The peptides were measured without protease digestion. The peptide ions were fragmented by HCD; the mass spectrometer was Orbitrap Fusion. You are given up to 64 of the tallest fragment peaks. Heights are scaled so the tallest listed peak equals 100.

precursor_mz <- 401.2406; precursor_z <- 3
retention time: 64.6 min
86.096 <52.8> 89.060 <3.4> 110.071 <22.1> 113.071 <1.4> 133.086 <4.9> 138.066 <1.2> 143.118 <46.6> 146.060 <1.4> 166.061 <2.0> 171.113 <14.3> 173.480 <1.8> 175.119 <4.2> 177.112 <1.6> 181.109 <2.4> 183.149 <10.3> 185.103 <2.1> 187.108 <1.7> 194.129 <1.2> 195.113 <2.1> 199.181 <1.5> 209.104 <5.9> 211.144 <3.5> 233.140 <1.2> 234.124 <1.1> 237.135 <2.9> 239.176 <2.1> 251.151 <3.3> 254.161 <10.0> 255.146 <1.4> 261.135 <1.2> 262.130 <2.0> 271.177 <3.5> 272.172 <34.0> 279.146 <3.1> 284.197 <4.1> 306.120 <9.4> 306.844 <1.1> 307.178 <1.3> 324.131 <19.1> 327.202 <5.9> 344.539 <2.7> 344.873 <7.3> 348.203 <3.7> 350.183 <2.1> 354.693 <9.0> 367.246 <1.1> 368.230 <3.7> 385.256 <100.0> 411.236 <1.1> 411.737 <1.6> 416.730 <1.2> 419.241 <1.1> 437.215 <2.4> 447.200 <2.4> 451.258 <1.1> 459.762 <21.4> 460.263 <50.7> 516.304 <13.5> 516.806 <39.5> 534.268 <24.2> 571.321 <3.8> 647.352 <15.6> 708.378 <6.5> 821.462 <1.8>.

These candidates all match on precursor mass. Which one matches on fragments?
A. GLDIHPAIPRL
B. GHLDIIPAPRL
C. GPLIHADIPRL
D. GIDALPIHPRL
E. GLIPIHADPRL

E = GLIPIHADPRL. How many b and y ions match? 3 for A, 1 for B, 3 for C, 3 for D and 10 for E.

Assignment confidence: 0.99
Peaks accounted for:
mz,ion
86.096,imm L/I
110.071,imm H
143.118,a2+
171.113,b2+
181.109,int HA-CO
183.149,int IP-CO
209.104,int HA
211.144,int IP
251.151,int IH
254.161,int PR
271.177,y2-NH3+
284.197,b3+
306.844,y8+++
307.178,y8+++ 13C
324.131,int HAD
344.539,y9+++
348.203,int PIH
354.693,y6++
367.246,y3-H2O+
368.230,y3-NH3+
385.256,y3+
411.236,y7++
419.241,int PIHA
437.215,int IHAD
459.762,y8++
516.304,y9++
534.268,int PIHAD
571.321,y5+
708.378,y6+
821.462,y7+